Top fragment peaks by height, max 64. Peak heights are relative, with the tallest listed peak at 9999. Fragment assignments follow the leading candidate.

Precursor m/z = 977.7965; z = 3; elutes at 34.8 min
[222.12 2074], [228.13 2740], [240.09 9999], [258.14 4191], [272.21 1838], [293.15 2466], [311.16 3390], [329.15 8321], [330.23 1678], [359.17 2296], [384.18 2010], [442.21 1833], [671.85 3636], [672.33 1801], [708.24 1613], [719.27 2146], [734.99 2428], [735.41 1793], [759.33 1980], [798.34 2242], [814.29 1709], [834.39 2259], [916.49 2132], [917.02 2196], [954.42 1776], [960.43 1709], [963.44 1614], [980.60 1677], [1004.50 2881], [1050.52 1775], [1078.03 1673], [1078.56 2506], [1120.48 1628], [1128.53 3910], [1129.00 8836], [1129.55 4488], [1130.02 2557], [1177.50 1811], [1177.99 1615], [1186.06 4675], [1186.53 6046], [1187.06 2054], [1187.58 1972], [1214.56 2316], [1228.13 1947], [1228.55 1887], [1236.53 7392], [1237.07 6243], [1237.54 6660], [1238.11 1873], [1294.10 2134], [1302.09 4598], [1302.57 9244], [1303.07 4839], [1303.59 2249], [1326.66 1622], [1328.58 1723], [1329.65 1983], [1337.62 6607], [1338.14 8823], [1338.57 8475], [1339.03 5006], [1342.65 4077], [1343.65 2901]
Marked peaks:
b2-H2O+	240.09
b2+	258.14
b3-H2O+	311.16
b3+	329.15
b4-H2O+ or y8++	442.21
y12++	671.85
y19+++ or y7-NH3+	719.27
b7-H2O+	759.33
y14++	798.34
y17++	954.42
y9-NH3+	963.44
y9+	980.60
y18++	1004.50
y10-NH3+	1050.52
y19++	1078.03
b10-H2O+	1120.48
y20++	1129.00
y21++	1186.53
y11+	1214.56
y22++	1236.53
y23++	1302.57
b12+ or y24++	1337.62
y12+	1342.65
y12+ 13C	1343.65
Proposed sequence: EKAMTDTFTLQAHDQFSPFSSSSGRR, 99%
Modified residues: none; Elemental formula: C125H191N37O43S; Intensity explained: 45%; Bond coverage: 12 of 25; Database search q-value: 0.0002; Source protein: Methylcrotonoyl-CoA carboxylase subunit alpha, mitochondrial (MCCC1, Q96RQ3); Stretches of unproven order: E1-K2, L10-A12, H13-D14, F16-S17, P18-R26

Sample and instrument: The sample analysed here came from Homo sapiens. Experimental condition: strain: HEK293A; material: cells; genotype: co-transfected NTD-RRP1B and CTD-PP1g split TurboID; treatment: biotin labeling; time: 4 h biotin labeling; extract: streptavidin affinity purification, on-bead digestion. Enzyme: trypsin. Measured on LTQ Orbitrap (HCD). Fragments were measured at unit resolution, so match them within 0.5 m/z.